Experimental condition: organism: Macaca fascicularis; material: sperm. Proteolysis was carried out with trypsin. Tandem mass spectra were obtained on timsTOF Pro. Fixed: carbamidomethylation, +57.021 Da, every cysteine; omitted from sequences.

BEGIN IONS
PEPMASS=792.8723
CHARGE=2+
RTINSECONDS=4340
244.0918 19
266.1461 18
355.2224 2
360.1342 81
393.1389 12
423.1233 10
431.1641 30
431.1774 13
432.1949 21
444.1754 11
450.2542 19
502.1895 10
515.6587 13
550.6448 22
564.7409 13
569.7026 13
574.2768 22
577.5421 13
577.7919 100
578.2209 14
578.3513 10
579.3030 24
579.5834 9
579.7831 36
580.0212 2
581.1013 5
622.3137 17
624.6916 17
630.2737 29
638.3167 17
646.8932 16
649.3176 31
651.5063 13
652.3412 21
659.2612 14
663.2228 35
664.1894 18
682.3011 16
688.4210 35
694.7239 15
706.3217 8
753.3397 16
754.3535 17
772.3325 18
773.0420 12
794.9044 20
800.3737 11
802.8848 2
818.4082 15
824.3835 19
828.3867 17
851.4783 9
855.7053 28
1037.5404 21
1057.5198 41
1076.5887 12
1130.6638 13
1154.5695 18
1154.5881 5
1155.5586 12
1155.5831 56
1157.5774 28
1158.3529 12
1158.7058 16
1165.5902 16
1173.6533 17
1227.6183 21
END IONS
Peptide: [Acetyl]-MWAPPAAIMGDGPTK
Confidence: 0.90
Formula: C71H109N17O20S2
Monoisotopic mass: 1583.7476 Da
Cleavages seen: 5 of 14
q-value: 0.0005
Precursor neutral mass: 1583.730 Da
Order not fixed by the main ion series: M1-W2, P5-A7, I8-M9, G10-K15
Fragment matches: internal-APP (266.1461), b2 (360.1342), b3 (431.1774), y6 (574.2768), y12^2 (577.7919), y8-H2O (800.3737), y8 (818.4082), y11 (1057.5198), y12 (1154.5881)